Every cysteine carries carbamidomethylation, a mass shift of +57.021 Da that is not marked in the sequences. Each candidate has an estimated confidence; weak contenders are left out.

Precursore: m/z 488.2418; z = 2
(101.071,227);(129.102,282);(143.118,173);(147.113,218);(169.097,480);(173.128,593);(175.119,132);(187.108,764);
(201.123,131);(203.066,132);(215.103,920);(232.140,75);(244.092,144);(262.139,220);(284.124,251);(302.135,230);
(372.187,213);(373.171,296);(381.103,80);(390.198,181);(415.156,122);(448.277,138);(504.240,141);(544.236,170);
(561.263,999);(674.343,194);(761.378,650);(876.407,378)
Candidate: VDSIGNQDK
Estimated confidence: very strong
Runners-up: none
Molecular formula: C39H66N12O17; Theoretical neutral mass: 974.4669 Da; Error: +2.2 ppm; Explained intensity: 87%; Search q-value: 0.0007; Precursor neutral mass: 974.469 Da; Termini: one end was not made by the enzyme; Stretches of unproven order: none
Peak annotations: 101.07 -> Imm-Q; 129.10 -> y1-H2O; 147.11 -> y1; 173.13 -> internal-SI-CO; 187.11 -> a2; 201.12 -> internal-SI; 203.07 -> internal-DS; 215.10 -> b2; 244.09 -> internal-QD; 262.14 -> y2; 284.12 -> b3-H2O; 302.14 -> b3; 372.19 -> y3-H2O; 373.17 -> y3-NH3; 390.20 -> y3; 415.16 -> internal-GNQD; 504.24 -> y4; 544.24 -> y5-NH3; 561.26 -> y5; 674.34 -> y6; 761.38 -> y7; 876.41 -> y8

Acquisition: Sample from Synechococcus elongatus PCC 7942 = FACHB-805. The study examines how thylakoid membranes and photosynthetic complexes are formed in the cyanobacterium Synechococcus elongatus PCC 7942. Thylakoid biogenesis was modulated by light: cultures were grown 14 days under growth light or high light, then the high-light culture was moved to low light for 5 days. Thylakoid membrane proteomes were compared across these stages by label-free quantification. The sample: strain: PCC 7942; material: isolated thylakoid membranes; genotype: wild type; medium: BG11; treatment: growth light (40 µmol photons m-2 s-1); time: 14 days. Enzyme: trypsin. Data acquired on Q Exactive.